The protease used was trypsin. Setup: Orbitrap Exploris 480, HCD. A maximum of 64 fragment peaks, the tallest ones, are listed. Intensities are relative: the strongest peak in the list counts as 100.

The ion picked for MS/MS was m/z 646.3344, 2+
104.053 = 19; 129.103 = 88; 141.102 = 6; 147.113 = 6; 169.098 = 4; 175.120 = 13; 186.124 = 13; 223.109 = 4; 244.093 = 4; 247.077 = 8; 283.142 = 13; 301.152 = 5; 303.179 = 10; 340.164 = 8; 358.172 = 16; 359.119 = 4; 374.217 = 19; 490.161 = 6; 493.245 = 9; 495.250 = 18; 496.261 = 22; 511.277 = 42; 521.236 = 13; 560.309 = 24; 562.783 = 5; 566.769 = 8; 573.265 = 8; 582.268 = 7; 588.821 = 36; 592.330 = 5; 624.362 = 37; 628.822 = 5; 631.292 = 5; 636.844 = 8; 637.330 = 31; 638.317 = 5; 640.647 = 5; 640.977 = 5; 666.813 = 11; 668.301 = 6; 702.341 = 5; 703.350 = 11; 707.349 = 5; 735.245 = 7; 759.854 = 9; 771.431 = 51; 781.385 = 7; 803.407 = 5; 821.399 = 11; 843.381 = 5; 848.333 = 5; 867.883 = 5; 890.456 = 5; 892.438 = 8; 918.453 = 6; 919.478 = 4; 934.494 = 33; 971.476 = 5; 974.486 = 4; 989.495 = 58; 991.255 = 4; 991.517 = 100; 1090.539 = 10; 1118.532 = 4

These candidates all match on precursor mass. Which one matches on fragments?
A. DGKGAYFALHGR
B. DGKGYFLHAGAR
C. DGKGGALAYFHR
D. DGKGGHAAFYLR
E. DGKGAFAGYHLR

Answer: B
Looking at matched b and y ions, we get 8 for A, 19 for B, 8 for C, 8 for D and 8 for E.

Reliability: high, 99%
Peak labels:
  991.52 y9
  989.50 b9
  771.43 y7
  511.28 y5
  624.36 y6
  588.82 y11^2
  934.49 y8
  637.33 prec-H2O^2
  560.31 y10^2
  496.26 y9^2
  374.22 y4
  495.25 b9^2
  358.17 b4
  521.24 b5
  186.12 internal GK
  283.14 b3-H2O
  175.12 y1
  303.18 y3
  493.25 a5
  340.16 b4-H2O
  781.39 b7
  668.30 b6
  918.45 b8
  301.15 b3
  890.46 a8
  971.48 b9-H2O
  974.49 y9-NH3
Probably co-isolated: MDNEMNLTPANDTSEKK (3+), giving y1 147.11, b2 247.08, b4 490.16, y5 592.33, b6 735.25, b7 848.33, y8 892.44, y10 1090.54